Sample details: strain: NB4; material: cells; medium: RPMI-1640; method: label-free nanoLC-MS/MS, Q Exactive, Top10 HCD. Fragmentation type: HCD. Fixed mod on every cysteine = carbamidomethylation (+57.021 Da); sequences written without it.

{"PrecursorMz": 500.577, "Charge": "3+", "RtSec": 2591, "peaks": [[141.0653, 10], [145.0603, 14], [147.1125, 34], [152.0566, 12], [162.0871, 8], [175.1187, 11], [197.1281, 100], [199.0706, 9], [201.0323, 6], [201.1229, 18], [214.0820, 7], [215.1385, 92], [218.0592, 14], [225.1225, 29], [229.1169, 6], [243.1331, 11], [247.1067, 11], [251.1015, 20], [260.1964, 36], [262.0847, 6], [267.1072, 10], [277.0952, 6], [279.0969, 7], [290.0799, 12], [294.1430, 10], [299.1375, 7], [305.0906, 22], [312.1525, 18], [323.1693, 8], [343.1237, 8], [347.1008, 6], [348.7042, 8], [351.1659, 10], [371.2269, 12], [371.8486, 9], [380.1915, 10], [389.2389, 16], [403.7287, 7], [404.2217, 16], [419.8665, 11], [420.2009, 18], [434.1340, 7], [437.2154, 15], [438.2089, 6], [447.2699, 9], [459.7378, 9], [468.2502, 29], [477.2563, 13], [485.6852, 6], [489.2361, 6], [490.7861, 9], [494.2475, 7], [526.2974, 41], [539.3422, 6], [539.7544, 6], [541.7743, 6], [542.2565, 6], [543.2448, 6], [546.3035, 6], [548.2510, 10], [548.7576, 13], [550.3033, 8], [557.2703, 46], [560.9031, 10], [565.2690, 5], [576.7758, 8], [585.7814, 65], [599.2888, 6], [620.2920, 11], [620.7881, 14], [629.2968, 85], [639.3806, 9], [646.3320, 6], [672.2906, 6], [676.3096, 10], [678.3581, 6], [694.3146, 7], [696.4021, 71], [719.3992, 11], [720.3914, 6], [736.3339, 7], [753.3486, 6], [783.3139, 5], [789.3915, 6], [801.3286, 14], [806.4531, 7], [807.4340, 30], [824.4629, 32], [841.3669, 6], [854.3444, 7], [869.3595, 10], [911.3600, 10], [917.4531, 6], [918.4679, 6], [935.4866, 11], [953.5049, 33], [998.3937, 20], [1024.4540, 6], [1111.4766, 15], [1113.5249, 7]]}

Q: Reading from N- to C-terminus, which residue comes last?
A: Lysine, i.e. K.

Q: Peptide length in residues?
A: 13 amino acid residues.

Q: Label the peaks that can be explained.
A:
mz,ion
147.1125,y1
260.1964,y2
389.2389,y3
526.2974,y4
639.3806,y5
696.4021,y6
348.7042,y6^2+
824.4629,y7
953.5049,y8
477.2563,y8^2+
1113.5249,y9
557.2703,y9^2+
585.7814,y10^2+
629.2968,y11^2+
419.8665,y11^3+
243.1331,b2
1111.4766,b10
371.2269,y3-18
806.4531,y7-18
807.4340,y7-17
403.7287,y7-18^2+
404.2217,y7-17^2+
935.4866,y8-18
468.2502,y8-18^2+
548.7576,y9-17^2+
576.7758,y10-18^2+
620.2920,y11-18^2+
620.7881,y11-17^2+
225.1225,b2-18
312.1525,b3-18
215.1385,a2
145.0603,SG internal
201.1229,LS internal
218.0592,GC internal
262.0847,CE-28 internal
267.1072,HE internal
290.0799,CE internal
305.0906,SGC internal
347.1008,GCE internal
380.1915,LHE internal
434.1340,SGCE internal
437.2154,GLHE internal

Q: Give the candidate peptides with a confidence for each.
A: {"ELSGCEQGLHEIK": "very strong"}